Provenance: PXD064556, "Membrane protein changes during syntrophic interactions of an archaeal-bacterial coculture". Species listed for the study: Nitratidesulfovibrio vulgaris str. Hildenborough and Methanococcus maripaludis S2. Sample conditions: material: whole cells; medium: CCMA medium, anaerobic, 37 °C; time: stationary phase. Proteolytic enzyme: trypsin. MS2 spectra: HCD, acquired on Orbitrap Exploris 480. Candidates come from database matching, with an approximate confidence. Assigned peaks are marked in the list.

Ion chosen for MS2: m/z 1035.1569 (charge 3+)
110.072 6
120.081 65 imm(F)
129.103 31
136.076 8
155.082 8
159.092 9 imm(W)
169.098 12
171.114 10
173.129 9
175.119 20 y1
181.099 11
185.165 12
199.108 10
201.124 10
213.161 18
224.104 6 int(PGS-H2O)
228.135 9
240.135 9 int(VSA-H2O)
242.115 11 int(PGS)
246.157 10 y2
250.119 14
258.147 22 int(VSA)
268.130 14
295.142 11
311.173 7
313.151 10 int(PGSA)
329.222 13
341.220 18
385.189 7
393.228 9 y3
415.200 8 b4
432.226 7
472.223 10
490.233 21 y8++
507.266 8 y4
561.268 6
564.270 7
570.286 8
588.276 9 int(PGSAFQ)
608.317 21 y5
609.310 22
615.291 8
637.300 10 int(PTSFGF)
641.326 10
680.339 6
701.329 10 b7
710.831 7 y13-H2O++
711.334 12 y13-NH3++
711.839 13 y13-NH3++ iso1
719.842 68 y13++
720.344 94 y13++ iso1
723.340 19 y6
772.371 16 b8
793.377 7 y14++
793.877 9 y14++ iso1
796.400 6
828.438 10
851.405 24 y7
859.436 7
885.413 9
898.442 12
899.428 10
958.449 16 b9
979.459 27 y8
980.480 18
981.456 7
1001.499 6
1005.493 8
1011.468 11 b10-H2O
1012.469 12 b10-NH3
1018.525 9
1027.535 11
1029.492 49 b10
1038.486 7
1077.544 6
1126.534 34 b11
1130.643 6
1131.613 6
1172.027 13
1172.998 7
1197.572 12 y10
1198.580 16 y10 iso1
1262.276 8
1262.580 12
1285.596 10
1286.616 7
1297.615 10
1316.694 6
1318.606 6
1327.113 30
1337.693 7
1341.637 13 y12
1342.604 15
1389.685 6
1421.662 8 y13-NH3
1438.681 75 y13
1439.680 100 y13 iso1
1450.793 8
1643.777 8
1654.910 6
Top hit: MPSVSAQAWAPTSFGFPGSAFQQDTNFAR
Certainty: 99%
Calculated monoisotopic mass: 3102.4294 Da | Mass error: +6.3 ppm | Share of listed intensity explained: 59% | Bond coverage: 18 of 28 | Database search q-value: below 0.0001 | Protein: Porin (DVU_0273, Q72FE1) | Residues: 359-387 | Organism: Nitratidesulfovibrio vulgaris | Precursor neutral mass: 3102.449 Da | Order taken from the database: M1-V4, S5-Q7, T12-G15, G18-S19, A20-F21